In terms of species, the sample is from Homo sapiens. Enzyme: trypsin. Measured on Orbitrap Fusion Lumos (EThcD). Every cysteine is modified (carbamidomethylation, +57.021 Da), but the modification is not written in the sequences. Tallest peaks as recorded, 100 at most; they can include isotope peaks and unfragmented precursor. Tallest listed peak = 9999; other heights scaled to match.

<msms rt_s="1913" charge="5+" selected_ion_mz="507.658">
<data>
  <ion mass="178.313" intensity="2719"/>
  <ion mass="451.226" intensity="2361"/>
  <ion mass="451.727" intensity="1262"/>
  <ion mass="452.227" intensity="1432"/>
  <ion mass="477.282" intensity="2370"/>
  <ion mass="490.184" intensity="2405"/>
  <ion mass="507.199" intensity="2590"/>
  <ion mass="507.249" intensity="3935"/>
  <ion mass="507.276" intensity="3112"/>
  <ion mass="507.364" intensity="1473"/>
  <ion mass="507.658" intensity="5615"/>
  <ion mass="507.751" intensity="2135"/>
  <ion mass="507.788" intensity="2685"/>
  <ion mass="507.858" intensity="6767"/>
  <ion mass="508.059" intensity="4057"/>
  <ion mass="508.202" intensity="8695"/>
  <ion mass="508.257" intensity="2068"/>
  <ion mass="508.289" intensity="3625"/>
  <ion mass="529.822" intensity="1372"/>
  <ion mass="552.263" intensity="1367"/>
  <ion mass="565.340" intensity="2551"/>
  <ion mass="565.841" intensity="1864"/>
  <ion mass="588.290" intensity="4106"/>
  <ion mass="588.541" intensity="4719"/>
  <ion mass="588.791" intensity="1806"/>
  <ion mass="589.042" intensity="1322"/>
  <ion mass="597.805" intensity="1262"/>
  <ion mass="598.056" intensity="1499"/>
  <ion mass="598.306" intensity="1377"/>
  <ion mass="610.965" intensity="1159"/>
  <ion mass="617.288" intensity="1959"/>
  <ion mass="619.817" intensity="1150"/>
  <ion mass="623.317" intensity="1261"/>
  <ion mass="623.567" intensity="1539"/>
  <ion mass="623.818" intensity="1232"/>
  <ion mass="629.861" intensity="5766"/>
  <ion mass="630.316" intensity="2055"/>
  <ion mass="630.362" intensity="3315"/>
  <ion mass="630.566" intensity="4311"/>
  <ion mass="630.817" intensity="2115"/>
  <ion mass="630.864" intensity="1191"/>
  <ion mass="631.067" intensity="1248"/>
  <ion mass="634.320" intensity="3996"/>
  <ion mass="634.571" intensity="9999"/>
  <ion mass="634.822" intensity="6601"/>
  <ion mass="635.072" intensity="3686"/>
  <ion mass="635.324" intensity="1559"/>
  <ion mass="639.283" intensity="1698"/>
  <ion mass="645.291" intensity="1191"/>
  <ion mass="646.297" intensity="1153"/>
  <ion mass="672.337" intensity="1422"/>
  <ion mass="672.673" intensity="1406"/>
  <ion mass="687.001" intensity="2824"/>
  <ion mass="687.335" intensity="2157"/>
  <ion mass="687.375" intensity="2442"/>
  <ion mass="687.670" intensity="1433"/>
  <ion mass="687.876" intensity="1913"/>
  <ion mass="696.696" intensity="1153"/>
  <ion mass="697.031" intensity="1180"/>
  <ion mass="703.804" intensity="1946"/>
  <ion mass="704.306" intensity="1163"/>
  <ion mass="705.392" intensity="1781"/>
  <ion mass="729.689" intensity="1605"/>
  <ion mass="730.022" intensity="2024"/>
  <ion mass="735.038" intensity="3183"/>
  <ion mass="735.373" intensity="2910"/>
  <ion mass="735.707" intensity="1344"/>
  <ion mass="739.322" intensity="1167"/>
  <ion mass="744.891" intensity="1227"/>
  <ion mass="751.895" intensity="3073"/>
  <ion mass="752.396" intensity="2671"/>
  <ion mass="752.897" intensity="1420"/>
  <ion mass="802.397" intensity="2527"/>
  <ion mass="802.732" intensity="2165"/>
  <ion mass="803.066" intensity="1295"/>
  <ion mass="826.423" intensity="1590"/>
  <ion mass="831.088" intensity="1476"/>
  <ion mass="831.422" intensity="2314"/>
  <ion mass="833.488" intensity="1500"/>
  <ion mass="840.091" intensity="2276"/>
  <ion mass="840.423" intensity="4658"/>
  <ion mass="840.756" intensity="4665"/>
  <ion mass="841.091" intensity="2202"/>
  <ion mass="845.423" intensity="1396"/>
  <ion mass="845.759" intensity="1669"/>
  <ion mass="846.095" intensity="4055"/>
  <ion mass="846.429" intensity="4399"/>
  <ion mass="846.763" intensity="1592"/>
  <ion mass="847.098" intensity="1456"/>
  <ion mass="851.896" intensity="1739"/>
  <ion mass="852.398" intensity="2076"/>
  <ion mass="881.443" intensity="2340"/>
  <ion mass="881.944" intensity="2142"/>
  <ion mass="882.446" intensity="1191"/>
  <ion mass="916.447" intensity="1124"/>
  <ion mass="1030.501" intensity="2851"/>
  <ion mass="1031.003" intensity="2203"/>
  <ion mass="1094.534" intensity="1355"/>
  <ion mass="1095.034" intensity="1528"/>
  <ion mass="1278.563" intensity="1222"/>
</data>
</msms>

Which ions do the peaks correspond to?
477.28 -> c4; 507.66 -> precursor⁵⁺; 507.86 -> precursor⁵⁺ isotope; 508.06 -> precursor⁵⁺ 2nd isotope; 508.26 -> precursor⁵⁺ 3rd isotope; 529.82 -> c9²⁺; 565.34 -> c10²⁺; 565.84 -> c10²⁺ isotope; 610.97 -> z16³⁺; 634.32 -> precursor⁴⁺; 634.57 -> precursor⁴⁺ isotope; 634.82 -> precursor⁴⁺ 2nd isotope; 635.07 -> precursor⁴⁺ 3rd isotope; 639.28 -> z11²⁺; 645.29 -> y6-NH3; 687.00 -> z18³⁺; 687.34 -> z18³⁺ isotope; 687.38 -> c12²⁺; 687.67 -> z18³⁺ 2nd isotope; 687.88 -> c12²⁺ isotope; 696.70 -> c18³⁺; 697.03 -> c18³⁺ isotope; 703.80 -> z12²⁺; 704.31 -> z12²⁺ isotope; 705.39 -> c6; 729.69 -> z19³⁺; 730.02 -> z19³⁺ isotope; 739.32 -> z13²⁺; 751.90 -> c13²⁺; 752.40 -> c13²⁺ isotope; 752.90 -> c13²⁺ 2nd isotope; 802.40 -> c21³⁺; 802.73 -> c21³⁺ isotope; 803.07 -> c21³⁺ 2nd isotope; 845.42 -> precursor³⁺; 845.76 -> precursor³⁺ isotope; 846.10 -> precursor³⁺ 2nd isotope; 846.43 -> precursor³⁺ 3rd isotope; 851.90 -> z15²⁺; 852.40 -> z15²⁺ isotope; 881.44 -> c15²⁺; 881.94 -> c15²⁺ isotope; 882.45 -> c15²⁺ 2nd isotope; 1278.56 -> z11+H

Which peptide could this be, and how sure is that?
{"ALFQDIKKPAEDEW[Oxidation]GKTPDAMK": "99%"}

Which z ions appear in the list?
z11, z12, z13, z15, z16, z18 and z19.